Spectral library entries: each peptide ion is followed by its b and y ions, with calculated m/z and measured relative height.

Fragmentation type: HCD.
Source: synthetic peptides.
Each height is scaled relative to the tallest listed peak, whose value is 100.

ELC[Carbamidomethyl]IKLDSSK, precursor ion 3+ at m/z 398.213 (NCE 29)
mz=147.113 int=71 y1;
mz=234.145 int=24 y2;
mz=321.177 int=63 y3;
mz=339.195 int=45 y6(2+);
mz=395.737 int=29 y7(2+);
mz=436.204 int=52 y4;
mz=475.752 int=100 y8(2+);
mz=532.294 int=15 y9(2+);
mz=549.288 int=89 y5;
mz=677.383 int=59 y6;
mz=790.467 int=7 y7

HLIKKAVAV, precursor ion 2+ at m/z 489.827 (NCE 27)
mz=118.086 int=5 y1;
mz=189.123 int=16 y2;
mz=251.150 int=71 b2;
mz=310.716 int=2 b5(2+);
mz=364.234 int=12 b3;
mz=395.769 int=63 b7(2+);
mz=421.297 int=10 y8(2+);
mz=431.287 int=100 b8(2+);
mz=487.324 int=8 y5;
mz=492.329 int=4 b4;
mz=615.419 int=13 y6;
mz=620.424 int=3 b5;
mz=691.461 int=6 b6;
mz=728.503 int=62 y7;
mz=790.530 int=14 b7;
mz=841.587 int=24 y8

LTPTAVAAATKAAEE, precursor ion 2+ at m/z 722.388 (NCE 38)
mz=148.060 int=52 y1;
mz=215.139 int=72 b2;
mz=277.103 int=22 y2;
mz=312.192 int=4 b3;
mz=348.140 int=10 y3;
mz=419.177 int=13 y4;
mz=484.277 int=18 b5;
mz=547.272 int=100 y5;
mz=583.345 int=11 b6;
mz=648.320 int=69 y6;
mz=654.382 int=3 b7;
mz=719.357 int=55 y7;
mz=725.419 int=3 b8;
mz=790.394 int=61 y8;
mz=796.456 int=2 b9;
mz=861.431 int=75 y9;
mz=960.500 int=26 y10;
mz=1031.537 int=23 y11;
mz=1096.636 int=2 b12;
mz=1132.584 int=15 y12;
mz=1167.673 int=2 b13;
mz=1229.637 int=9 y13